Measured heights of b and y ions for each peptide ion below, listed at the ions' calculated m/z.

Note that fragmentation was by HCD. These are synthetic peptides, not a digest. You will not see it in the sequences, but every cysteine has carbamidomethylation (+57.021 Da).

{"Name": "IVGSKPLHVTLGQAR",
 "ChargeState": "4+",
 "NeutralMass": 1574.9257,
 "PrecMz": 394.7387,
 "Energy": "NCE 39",
 "MZ": [175.119, 213.160, 246.156, 270.181, 374.215, 416.756, 431.236, 441.251, 497.793, 544.320, 546.320, 582.361, 645.368, 695.445, 701.414, 744.436, 832.504, 881.495, 994.579, 1091.632],
 "i": [780, 180, 420, 50, 170, 30, 930, 190, 30, 510, 80, 60, 1000, 20, 50, 520, 30, 140, 50, 90],
 "ann": ["y1+", "b2+", "y2+", "b3+", "y3+", "b8++", "y4+", "y8++", "y9++", "y5+", "y10++", "b6+", "y6+", "b7+", "b14++", "y7+", "b8+", "y8+", "y9+", "y10+"]}

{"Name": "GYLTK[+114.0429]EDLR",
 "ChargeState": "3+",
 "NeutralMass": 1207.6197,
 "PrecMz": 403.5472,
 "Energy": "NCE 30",
 "MZ": [175.119, 221.092, 288.203, 334.176, 387.709, 403.230, 435.224, 438.233, 494.775, 532.273, 774.410, 875.458],
 "i": [160, 240, 1000, 30, 120, 260, 20, 250, 50, 510, 280, 160],
 "ann": ["y1+", "b2+", "y2+", "b3+", "y5++", "y3+", "b4+", "y6++", "y7++", "y4+", "y5+", "y6+"]}

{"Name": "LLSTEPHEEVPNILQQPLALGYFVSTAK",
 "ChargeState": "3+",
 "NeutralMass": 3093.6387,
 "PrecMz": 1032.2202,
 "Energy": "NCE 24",
 "MZ": [147.113, 218.150, 227.175, 314.207, 319.198, 406.230, 505.298, 544.298, 616.812, 633.858, 652.366, 673.833, 697.888, 730.375, 761.917, 778.409, 786.917, 815.430, 818.459, 850.946, 872.451, 907.452, 914.976, 963.502, 980.549, 985.535, 1020.044, 1036.495, 1055.563, 1056.572, 1112.105, 1135.563, 1169.656, 1266.709, 1276.181, 1346.659, 1394.768, 1434.743, 1459.743, 1522.826, 1572.827, 1635.911, 1700.885, 1828.944],
 "i": [20, 20, 60, 20, 40, 100, 40, 40, 10, 420, 80, 330, 70, 480, 60, 40, 180, 70, 30, 220, 400, 30, 400, 30, 80, 200, 30, 40, 60, 180, 30, 400, 60, 1000, 10, 110, 180, 10, 140, 100, 150, 20, 70, 70],
 "ann": ["y1+", "y2+", "b2+", "b3+", "y3+", "y4+", "y5+", "b5+", "b11++", "y12++", "y6+", "b12++", "y13++", "b13++", "y14++", "b7+", "b14++", "y7+", "y15++", "b15++", "y8+", "b8+", "b16++", "b17++", "y18++", "y9+", "b18++", "b9+", "b19++", "y10+", "b20++", "b10+", "y11+", "y12+", "y23++", "b12+", "y13+", "y26++", "b13+", "y14+", "b14+", "y15+", "b15+", "b16+"]}

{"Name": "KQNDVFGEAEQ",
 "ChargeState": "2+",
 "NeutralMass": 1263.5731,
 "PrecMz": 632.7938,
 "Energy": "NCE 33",
 "MZ": [147.076, 257.161, 276.119, 347.156, 371.204, 395.198, 459.719, 476.199, 486.231, 533.220, 585.299, 680.289, 732.367, 789.389, 918.432, 989.469, 1118.511],
 "i": [1000, 30, 90, 70, 30, 10, 20, 20, 90, 30, 150, 40, 130, 60, 170, 150, 110],
 "ann": ["y1+", "b2+", "y2+", "y3+", "b3+", "b7++", "b8++", "y4+", "b4+", "y5+", "b5+", "y6+", "b6+", "b7+", "b8+", "b9+", "b10+"]}

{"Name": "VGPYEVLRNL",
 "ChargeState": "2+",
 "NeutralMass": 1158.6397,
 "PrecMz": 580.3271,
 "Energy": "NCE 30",
 "MZ": [132.102, 157.097, 246.145, 254.150, 402.246, 417.213, 453.756, 457.758, 502.282, 514.780, 515.330, 530.793, 546.256, 614.398, 743.441, 758.408, 906.504, 1003.557, 1060.579],
 "i": [10, 50, 40, 50, 140, 10, 10, 20, 1000, 10, 250, 190, 60, 320, 480, 20, 270, 100, 170],
 "ann": ["y1+", "b2+", "y2+", "b3+", "y3+", "b4+", "y7++", "b8++", "y8++", "b9++", "y4+", "y9++", "b5+", "y5+", "y6+", "b7+", "y7+", "y8+", "y9+"]}